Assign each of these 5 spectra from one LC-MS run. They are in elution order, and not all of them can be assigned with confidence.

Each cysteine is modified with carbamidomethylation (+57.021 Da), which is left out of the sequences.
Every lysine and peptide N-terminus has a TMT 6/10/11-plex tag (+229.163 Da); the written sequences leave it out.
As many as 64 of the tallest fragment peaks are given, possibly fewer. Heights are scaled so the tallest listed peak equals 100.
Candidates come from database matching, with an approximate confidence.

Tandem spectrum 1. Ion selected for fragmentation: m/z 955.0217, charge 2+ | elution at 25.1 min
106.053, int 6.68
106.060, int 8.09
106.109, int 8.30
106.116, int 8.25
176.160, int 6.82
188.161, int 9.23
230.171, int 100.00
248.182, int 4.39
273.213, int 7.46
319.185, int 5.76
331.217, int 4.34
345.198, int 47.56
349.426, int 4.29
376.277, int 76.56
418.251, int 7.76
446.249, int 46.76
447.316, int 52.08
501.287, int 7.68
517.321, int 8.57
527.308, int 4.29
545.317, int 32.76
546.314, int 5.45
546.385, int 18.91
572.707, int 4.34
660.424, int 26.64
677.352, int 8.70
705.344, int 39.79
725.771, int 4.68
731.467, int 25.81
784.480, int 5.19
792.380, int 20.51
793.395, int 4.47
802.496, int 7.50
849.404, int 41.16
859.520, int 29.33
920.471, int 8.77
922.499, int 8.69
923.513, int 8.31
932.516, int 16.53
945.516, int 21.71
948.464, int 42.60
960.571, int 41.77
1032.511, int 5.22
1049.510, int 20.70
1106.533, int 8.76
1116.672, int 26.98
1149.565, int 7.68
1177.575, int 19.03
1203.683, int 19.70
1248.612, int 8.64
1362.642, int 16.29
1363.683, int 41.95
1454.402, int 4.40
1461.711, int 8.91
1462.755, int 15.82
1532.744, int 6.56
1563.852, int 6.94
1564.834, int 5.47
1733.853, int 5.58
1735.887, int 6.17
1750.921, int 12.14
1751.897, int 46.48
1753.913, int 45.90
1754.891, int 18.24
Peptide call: DTVCSGVTGAANVAK picked at isotope +1 (very high, 99%)
Bond coverage: 14 of 14; Neutral mass: 1908.029 Da (M+1 peak)
Labelled peaks:
106.053, int 6.68 ?
106.060, int 8.09 ?
106.109, int 8.30 ?
106.116, int 8.25 ?
176.160, int 6.82 ?
188.161, int 9.23 ?
230.171, int 100.00 whole tag
248.182, int 4.39 ?
273.213, int 7.46 ?
319.185, int 5.76 ?
331.217, int 4.34 ?
345.198, int 47.56 b1
349.426, int 4.29 ?
376.277, int 76.56 y1
418.251, int 7.76 a2
446.249, int 46.76 b2
447.316, int 52.08 y2
501.287, int 7.68 ?
517.321, int 8.57 a3
527.308, int 4.29 b3-H2O
545.317, int 32.76 b3
546.314, int 5.45 ?
546.385, int 18.91 y3
572.707, int 4.34 ?
660.424, int 26.64 y4
677.352, int 8.70 a4
705.344, int 39.79 b4
725.771, int 4.68 ?
731.467, int 25.81 y5
784.480, int 5.19 ?
792.380, int 20.51 b5
793.395, int 4.47 ?
802.496, int 7.50 y6
849.404, int 41.16 b6
859.520, int 29.33 y7
920.471, int 8.77 a7
922.499, int 8.69 ?
923.513, int 8.31 ?
932.516, int 16.53 ?
945.516, int 21.71 precursor-H2O(2+)
948.464, int 42.60 b7
960.571, int 41.77 y8
1032.511, int 5.22 ?
1049.510, int 20.70 b8
1106.533, int 8.76 b9
1116.672, int 26.98 y10
1149.565, int 7.68 ?
1177.575, int 19.03 b10
1203.683, int 19.70 y11
1248.612, int 8.64 b11
1362.642, int 16.29 b12
1363.683, int 41.95 ?
1454.402, int 4.40 ?
1461.711, int 8.91 b13
1462.755, int 15.82 ?
1532.744, int 6.56 b14
1563.852, int 6.94 y14
1564.834, int 5.47 ?
1733.853, int 5.58 ?
1735.887, int 6.17 ?
1750.921, int 12.14 ?
1751.897, int 46.48 ?
1753.913, int 45.90 ?
1754.891, int 18.24 ?

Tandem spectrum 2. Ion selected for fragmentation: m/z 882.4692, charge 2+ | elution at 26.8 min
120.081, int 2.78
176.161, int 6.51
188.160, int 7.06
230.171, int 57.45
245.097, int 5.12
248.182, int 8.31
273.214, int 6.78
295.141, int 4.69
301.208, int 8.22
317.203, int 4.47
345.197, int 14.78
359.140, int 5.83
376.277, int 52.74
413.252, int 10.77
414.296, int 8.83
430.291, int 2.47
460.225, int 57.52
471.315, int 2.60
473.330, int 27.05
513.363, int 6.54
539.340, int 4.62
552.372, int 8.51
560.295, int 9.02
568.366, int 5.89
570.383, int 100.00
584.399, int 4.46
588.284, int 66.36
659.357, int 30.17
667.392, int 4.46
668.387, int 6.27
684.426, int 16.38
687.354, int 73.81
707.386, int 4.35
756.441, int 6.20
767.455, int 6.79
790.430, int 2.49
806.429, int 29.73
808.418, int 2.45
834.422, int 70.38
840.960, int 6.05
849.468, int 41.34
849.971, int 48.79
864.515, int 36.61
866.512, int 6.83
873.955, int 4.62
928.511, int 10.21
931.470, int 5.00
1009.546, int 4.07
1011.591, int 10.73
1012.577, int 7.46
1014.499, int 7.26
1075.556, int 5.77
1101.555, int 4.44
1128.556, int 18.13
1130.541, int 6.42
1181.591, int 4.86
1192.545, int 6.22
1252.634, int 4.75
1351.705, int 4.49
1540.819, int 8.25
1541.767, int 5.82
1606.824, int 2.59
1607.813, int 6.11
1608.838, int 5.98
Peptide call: DDQVFPM[Oxidation]NPPK picked at isotope +2 (high, 95%)
Bond coverage: 10 of 10; Neutral mass: 1762.924 Da (M+2 peak)
Labelled peaks:
120.081, int 2.78 imm. F
176.161, int 6.51 ?
188.160, int 7.06 ?
230.171, int 57.45 whole tag
245.097, int 5.12 PM[Oxidation] internal
248.182, int 8.31 ?
273.214, int 6.78 ?
295.141, int 4.69 ?
301.208, int 8.22 ?
317.203, int 4.47 a1
345.197, int 14.78 b1
359.140, int 5.83 PM[Oxidation]N internal
376.277, int 52.74 y1
413.252, int 10.77 ?
414.296, int 8.83 ?
430.291, int 2.47 ?
460.225, int 57.52 b2
471.315, int 2.60 ?
473.330, int 27.05 y2
513.363, int 6.54 ?
539.340, int 4.62 ?
552.372, int 8.51 y3-H2O
560.295, int 9.02 a3
568.366, int 5.89 ?
570.383, int 100.00 y3
584.399, int 4.46 ?
588.284, int 66.36 b3
659.357, int 30.17 a4
667.392, int 4.46 ?
668.387, int 6.27 ?
684.426, int 16.38 y4
687.354, int 73.81 b4
707.386, int 4.35 ?
756.441, int 6.20 ?
767.455, int 6.79 ?
790.430, int 2.49 ?
806.429, int 29.73 a5
808.418, int 2.45 ?
834.422, int 70.38 b5
840.960, int 6.05 ?
849.468, int 41.34 precursor-CH4SO(2+)
849.971, int 48.79 precursor-CH4SO(2+)+i
864.515, int 36.61 y6-CH4SO
866.512, int 6.83 ?
873.955, int 4.62 ?
928.511, int 10.21 y6
931.470, int 5.00 b6
1009.546, int 4.07 ?
1011.591, int 10.73 y7-CH4SO
1012.577, int 7.46 ?
1014.499, int 7.26 ?
1075.556, int 5.77 ?
1101.555, int 4.44 ?
1128.556, int 18.13 b8-CH4SO
1130.541, int 6.42 ?
1181.591, int 4.86 ?
1192.545, int 6.22 b8
1252.634, int 4.75 ?
1351.705, int 4.49 ?
1540.819, int 8.25 ?
1541.767, int 5.82 ?
1606.824, int 2.59 ?
1607.813, int 6.11 ?
1608.838, int 5.98 ?

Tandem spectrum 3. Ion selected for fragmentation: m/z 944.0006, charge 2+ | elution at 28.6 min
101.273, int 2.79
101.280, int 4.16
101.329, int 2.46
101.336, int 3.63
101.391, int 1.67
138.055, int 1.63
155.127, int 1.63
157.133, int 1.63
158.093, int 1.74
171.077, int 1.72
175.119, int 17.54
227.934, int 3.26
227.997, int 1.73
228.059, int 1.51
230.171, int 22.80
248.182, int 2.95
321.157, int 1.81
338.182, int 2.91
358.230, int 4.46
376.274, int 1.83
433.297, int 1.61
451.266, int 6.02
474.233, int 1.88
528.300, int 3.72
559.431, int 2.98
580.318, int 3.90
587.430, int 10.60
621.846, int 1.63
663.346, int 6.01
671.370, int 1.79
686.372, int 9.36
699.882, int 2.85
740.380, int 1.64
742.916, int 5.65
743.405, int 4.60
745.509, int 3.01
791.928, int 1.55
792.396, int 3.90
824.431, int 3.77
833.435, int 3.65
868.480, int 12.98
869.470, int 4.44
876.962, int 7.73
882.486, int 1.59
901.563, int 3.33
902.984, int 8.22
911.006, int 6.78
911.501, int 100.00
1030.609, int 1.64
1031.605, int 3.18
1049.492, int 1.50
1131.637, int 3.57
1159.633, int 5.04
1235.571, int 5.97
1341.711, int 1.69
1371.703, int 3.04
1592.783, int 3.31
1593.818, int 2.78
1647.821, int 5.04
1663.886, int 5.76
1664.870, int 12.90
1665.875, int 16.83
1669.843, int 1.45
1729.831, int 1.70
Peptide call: KWQEEM[Oxidation]ELYR picked at isotope +1 (very high, 99%)
Bond coverage: 8 of 9; Neutral mass: 1885.987 Da (M+1 peak)
Labelled peaks:
101.273, int 2.79 ?
101.280, int 4.16 ?
101.329, int 2.46 ?
101.336, int 3.63 ?
101.391, int 1.67 ?
138.055, int 1.63 ?
155.127, int 1.63 ?
157.133, int 1.63 ?
158.093, int 1.74 y1-NH3
171.077, int 1.72 ?
175.119, int 17.54 y1
227.934, int 3.26 ?
227.997, int 1.73 ?
228.059, int 1.51 ?
230.171, int 22.80 whole tag
248.182, int 2.95 ?
321.157, int 1.81 y2-NH3
338.182, int 2.91 y2
358.230, int 4.46 ?
376.274, int 1.83 ?
433.297, int 1.61 ?
451.266, int 6.02 y3
474.233, int 1.88 ?
528.300, int 3.72 ?
559.431, int 2.98 a1
580.318, int 3.90 y4
587.430, int 10.60 b1
621.846, int 1.63 ?
663.346, int 6.01 y5-CH4SO
671.370, int 1.79 ?
686.372, int 9.36 ?
699.882, int 2.85 ?
740.380, int 1.64 ?
742.916, int 5.65 ?
743.405, int 4.60 ?
745.509, int 3.01 a2
791.928, int 1.55 ?
792.396, int 3.90 ?
824.431, int 3.77 ?
833.435, int 3.65 ?
868.480, int 12.98 ?
869.470, int 4.44 ?
876.962, int 7.73 ?
882.486, int 1.59 ?
901.563, int 3.33 b3
902.984, int 8.22 ?
911.006, int 6.78 ?
911.501, int 100.00 precursor-CH4SO(2+)
1030.609, int 1.64 b4
1031.605, int 3.18 b4+i
1049.492, int 1.50 y8-CH4SO
1131.637, int 3.57 ?
1159.633, int 5.04 b5
1235.571, int 5.97 y9-CH4SO
1341.711, int 1.69 ?
1371.703, int 3.04 ?
1592.783, int 3.31 ?
1593.818, int 2.78 ?
1647.821, int 5.04 ?
1663.886, int 5.76 ?
1664.870, int 12.90 ?
1665.875, int 16.83 ?
1669.843, int 1.45 ?
1729.831, int 1.70 ?

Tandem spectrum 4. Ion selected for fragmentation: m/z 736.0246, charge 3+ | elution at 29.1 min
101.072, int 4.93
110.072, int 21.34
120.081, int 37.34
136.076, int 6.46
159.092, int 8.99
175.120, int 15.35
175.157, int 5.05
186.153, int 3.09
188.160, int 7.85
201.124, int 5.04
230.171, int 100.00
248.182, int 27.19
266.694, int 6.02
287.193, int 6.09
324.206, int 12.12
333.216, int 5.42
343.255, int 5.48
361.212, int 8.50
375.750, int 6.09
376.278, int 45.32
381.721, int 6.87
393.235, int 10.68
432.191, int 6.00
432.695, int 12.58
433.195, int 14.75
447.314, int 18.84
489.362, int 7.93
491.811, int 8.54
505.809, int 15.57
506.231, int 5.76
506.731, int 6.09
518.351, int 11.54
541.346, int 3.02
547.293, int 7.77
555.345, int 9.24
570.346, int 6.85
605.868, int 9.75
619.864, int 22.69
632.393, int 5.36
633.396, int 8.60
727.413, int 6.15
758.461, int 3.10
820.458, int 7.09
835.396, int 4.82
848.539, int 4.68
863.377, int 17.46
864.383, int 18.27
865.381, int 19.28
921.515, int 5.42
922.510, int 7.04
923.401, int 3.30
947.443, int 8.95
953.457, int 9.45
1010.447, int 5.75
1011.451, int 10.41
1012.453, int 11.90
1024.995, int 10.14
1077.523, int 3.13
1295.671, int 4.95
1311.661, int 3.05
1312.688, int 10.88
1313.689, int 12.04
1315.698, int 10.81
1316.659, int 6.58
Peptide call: MWCATTANYDDDRK picked at isotope +1 (low, 50%) or something unlisted (low, 50%)
Neutral mass: 2205.052 Da (M+1 peak)
Labelled peaks:
101.072, int 4.93 ?
110.072, int 21.34 ?
120.081, int 37.34 ?
136.076, int 6.46 imm. Y
159.092, int 8.99 imm. W
175.120, int 15.35 ?
175.157, int 5.05 ?
186.153, int 3.09 ?
188.160, int 7.85 ?
201.124, int 5.04 ?
230.171, int 100.00 whole tag
248.182, int 27.19 ?
266.694, int 6.02 y2(2+)
287.193, int 6.09 ?
324.206, int 12.12 y3(2+)
333.216, int 5.42 a1
343.255, int 5.48 ?
361.212, int 8.50 b1
375.750, int 6.09 ?
376.278, int 45.32 y1
381.721, int 6.87 y4(2+)
393.235, int 10.68 ?
432.191, int 6.00 ?
432.695, int 12.58 ?
433.195, int 14.75 ?
447.314, int 18.84 ?
489.362, int 7.93 ?
491.811, int 8.54 ?
505.809, int 15.57 ?
506.231, int 5.76 ?
506.731, int 6.09 ?
518.351, int 11.54 ?
541.346, int 3.02 ?
547.293, int 7.77 b2
555.345, int 9.24 ?
570.346, int 6.85 ?
605.868, int 9.75 ?
619.864, int 22.69 ?
632.393, int 5.36 ?
633.396, int 8.60 ?
727.413, int 6.15 ?
758.461, int 3.10 ?
820.458, int 7.09 ?
835.396, int 4.82 ?
848.539, int 4.68 ?
863.377, int 17.46 ?
864.383, int 18.27 ?
865.381, int 19.28 ?
921.515, int 5.42 ?
922.510, int 7.04 ?
923.401, int 3.30 ?
947.443, int 8.95 ?
953.457, int 9.45 ?
1010.447, int 5.75 ?
1011.451, int 10.41 ?
1012.453, int 11.90 ?
1024.995, int 10.14 ?
1077.523, int 3.13 ?
1295.671, int 4.95 ?
1311.661, int 3.05 ?
1312.688, int 10.88 ?
1313.689, int 12.04 ?
1315.698, int 10.81 ?
1316.659, int 6.58 ?

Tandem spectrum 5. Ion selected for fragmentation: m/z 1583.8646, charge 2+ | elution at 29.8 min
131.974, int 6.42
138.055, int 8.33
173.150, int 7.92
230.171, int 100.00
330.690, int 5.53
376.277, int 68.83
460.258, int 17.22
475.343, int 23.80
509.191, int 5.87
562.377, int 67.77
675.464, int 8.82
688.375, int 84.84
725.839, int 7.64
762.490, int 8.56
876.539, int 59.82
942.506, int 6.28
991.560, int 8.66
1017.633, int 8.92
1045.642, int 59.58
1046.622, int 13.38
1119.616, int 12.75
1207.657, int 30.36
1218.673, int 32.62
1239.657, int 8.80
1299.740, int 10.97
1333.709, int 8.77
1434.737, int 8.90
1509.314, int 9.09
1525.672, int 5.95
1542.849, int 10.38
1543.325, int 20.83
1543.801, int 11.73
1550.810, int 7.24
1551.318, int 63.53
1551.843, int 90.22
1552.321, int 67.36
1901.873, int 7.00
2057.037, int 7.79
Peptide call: TEIDKPSQM[Oxidation]QVTDVQDNSISVK picked at isotope +1 (moderate, 80%) or TEIDKP[Oxidation]SQMQVTDVQDNSISVK picked at isotope +1 (very low, 20%)
The doubt is over which residue is modified.
Neutral mass: 3165.715 Da (M+1 peak)
Labelled peaks for the first candidate:
131.974, int 6.42 ?
138.055, int 8.33 ?
173.150, int 7.92 ?
230.171, int 100.00 whole tag
330.690, int 5.53 ?
376.277, int 68.83 y1
460.258, int 17.22 b2
475.343, int 23.80 y2
509.191, int 5.87 ?
562.377, int 67.77 y3
675.464, int 8.82 y4
688.375, int 84.84 b4
725.839, int 7.64 ?
762.490, int 8.56 y5
876.539, int 59.82 y6
942.506, int 6.28 ?
991.560, int 8.66 y7
1017.633, int 8.92 a5
1045.642, int 59.58 b5
1046.622, int 13.38 ?
1119.616, int 12.75 y8
1207.657, int 30.36 y18-CH4SO(2+)
1218.673, int 32.62 y9
1239.657, int 8.80 y18(2+)
1299.740, int 10.97 ?
1333.709, int 8.77 y10
1434.737, int 8.90 y11
1509.314, int 9.09 ?
1525.672, int 5.95 ?
1542.849, int 10.38 ?
1543.325, int 20.83 ?
1543.801, int 11.73 ?
1550.810, int 7.24 ?
1551.318, int 63.53 ?
1551.843, int 90.22 ?
1552.321, int 67.36 ?
1901.873, int 7.00 ?
2057.037, int 7.79 ?

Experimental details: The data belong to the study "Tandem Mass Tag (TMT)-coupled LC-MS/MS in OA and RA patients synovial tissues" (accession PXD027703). Sample from Homo sapiens. Digestion of the proteins employed trypsin. Recorded with HCD fragmentation (instrument: Q Exactive).